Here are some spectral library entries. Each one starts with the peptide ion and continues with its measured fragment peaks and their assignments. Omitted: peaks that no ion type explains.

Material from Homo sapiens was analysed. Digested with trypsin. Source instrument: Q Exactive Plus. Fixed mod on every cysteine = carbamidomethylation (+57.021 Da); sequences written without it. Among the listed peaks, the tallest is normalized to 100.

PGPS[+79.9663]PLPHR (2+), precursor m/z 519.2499
mz[127.086]=6[a2] mz[155.081]=22[b2]
mz[158.092]=2[y1-NH3] mz[175.119]=24[y1]
mz[211.144]=2[internal PL] mz[235.120]=3[internal PH]
mz[265.058]=2[internal PS[+79.9663]] mz[310.186]=9[y5²⁺]
mz[321.155]=59[b4-H3PO4] mz[344.697]=30[y6-H3PO4²⁺]
mz[393.226]=11[y7-H3PO4²⁺] mz[409.230]=61[y3]
mz[418.206]=5[b5-H3PO4] mz[421.735]=14[y8-H3PO4²⁺]
mz[470.262]=53[parent-H3PO4²⁺] mz[522.312]=6[y4]
mz[531.292]=11[b6-H3PO4] mz[619.366]=100[y5]
mz[688.387]=22[y6-H3PO4] mz[785.439]=16[y7-H3PO4]
mz[842.461]=30[y8-H3PO4]
Reliability: near certain